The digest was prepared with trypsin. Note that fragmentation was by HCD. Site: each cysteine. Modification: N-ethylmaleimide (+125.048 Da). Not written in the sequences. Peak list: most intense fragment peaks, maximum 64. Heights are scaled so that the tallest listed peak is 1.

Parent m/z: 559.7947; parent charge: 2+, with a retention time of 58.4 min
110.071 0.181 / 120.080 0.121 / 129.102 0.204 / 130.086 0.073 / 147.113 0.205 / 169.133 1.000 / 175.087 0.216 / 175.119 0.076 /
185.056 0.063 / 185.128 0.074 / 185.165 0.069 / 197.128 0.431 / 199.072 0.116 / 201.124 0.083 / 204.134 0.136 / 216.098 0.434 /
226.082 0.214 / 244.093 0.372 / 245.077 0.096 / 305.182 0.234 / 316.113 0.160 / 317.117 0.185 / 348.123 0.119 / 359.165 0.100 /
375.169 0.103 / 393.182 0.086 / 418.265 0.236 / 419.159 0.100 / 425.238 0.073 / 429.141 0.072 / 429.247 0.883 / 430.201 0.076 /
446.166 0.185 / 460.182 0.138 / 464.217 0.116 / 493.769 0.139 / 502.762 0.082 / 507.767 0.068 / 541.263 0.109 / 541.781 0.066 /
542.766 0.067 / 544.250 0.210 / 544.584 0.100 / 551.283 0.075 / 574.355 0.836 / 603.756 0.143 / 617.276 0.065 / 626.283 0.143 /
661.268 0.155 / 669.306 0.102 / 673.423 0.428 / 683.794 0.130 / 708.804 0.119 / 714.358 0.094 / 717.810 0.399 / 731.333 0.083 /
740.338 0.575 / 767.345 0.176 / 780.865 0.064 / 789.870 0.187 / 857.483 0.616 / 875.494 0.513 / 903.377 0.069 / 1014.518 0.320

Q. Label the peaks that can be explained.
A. y1 +K 147.113, y2 +G 204.134, y3 +T 305.182, y4 +L 418.265, y6 +GV 574.355, y7 +V 673.423, y8 +W(+15.99) 875.494, b2 +NE 244.093, b3 +W(+15.99) 446.166, y1-18 129.102, y1-17 130.086, y8-18 857.483, y8-18(2+) 429.247, y9-18(2+) 493.769, b2-18 226.082, b3-17 429.141, a2 216.098, parent-17(2+) 551.283

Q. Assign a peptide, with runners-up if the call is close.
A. NEW(+15.99)VGVLTGK
Assignment confidence: 0.90
Alternative assignments: none in contention